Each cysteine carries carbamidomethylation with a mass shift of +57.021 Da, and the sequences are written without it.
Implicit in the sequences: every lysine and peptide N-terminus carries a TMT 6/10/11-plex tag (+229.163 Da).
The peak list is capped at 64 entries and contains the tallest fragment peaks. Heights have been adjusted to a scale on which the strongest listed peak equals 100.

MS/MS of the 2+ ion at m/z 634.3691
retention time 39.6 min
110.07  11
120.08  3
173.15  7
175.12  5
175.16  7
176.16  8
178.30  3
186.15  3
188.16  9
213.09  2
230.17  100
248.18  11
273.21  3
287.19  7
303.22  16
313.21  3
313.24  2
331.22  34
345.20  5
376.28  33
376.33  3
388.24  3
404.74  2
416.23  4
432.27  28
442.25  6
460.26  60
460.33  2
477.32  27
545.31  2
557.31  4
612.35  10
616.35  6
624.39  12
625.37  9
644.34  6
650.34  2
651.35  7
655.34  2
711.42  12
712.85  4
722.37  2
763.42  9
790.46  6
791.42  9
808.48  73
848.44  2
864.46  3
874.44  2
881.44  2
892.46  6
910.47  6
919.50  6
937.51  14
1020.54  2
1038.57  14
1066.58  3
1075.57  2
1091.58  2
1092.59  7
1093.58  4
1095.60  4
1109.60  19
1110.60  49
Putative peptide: TEPSFTK
Match confidence: 99%
PTMs: only the fixed ones; Molecular formula: C52[13C]8H96N10[15N]2O17; Precursor mass error: +0.9 ppm; Intensity explained: 66%; Backbone bonds with an ion: 6 of 6; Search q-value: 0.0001; Precursor neutral mass: 1266.724 Da; Order not shown by the fragments: none
Labelled peaks:
230.17,whole tag
808.48,y(5)
460.26,b(2)
331.22,b(1)
376.28,y(1)
432.27,a(2)
477.32,y(2)
303.22,a(1)
937.51,y(6)
624.39,y(3)
711.42,y(4)
625.37,p-H2O++
763.42,a(5)
791.42,b(5)
919.50,y(6)-H2O
644.34,b(4)
616.35,a(4)
442.25,b(2)-H2O
790.46,y(5)-H2O
892.46,b(6)
557.31,b(3)
864.46,a(6)
120.08,imm(F)
404.74,y(5)++

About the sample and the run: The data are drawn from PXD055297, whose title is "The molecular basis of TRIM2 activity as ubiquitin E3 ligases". Species in the dataset: Homo sapiens and Mus musculus. For digestion, trypsin was used. The peptide ions were fragmented by HCD.